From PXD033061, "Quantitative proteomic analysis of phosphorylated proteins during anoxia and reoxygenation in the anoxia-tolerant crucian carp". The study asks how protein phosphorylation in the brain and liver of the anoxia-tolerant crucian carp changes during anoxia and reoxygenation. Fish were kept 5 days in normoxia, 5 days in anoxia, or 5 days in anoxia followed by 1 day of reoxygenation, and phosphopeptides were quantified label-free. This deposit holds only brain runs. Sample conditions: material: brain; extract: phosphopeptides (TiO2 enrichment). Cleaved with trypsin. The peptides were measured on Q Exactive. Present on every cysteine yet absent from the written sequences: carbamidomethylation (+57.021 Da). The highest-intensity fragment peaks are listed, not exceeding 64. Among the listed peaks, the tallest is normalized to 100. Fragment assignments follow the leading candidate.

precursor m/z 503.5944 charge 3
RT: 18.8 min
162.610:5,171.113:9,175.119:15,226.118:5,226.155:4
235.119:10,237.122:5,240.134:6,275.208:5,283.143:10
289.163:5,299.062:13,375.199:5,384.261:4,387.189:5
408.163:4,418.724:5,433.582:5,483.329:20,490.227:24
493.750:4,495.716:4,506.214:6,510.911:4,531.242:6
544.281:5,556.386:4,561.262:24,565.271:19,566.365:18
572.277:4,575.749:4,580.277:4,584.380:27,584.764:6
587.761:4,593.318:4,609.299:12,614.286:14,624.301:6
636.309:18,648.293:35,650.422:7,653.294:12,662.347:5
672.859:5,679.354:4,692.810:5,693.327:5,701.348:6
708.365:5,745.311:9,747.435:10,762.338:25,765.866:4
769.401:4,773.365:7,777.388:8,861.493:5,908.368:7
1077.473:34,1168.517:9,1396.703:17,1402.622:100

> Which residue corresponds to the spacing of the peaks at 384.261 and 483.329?
Gap: 99.068 | Match: valine (V) | Residue mass: 99.068

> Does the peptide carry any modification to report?
No.

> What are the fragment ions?
| m/z | ion |
|---|---|
| 648.293 | y6 |
| 584.380 | b6 |
| 762.338 | y7 |
| 490.227 | y4 |
| 561.262 | y5 |
| 483.329 | b5 |
| 566.365 | b6-H2O |
| 747.435 | b7 |
| 745.311 | y7-NH3 |
| 908.368 | y8-NH3 |
| 375.199 | y3 |
| 861.493 | b8 |
| 384.261 | b4 |

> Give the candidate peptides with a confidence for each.
#1 KLAAVTYNSADNNK	almost certain

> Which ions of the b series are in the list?
b4, b5, b6, b7 and b8.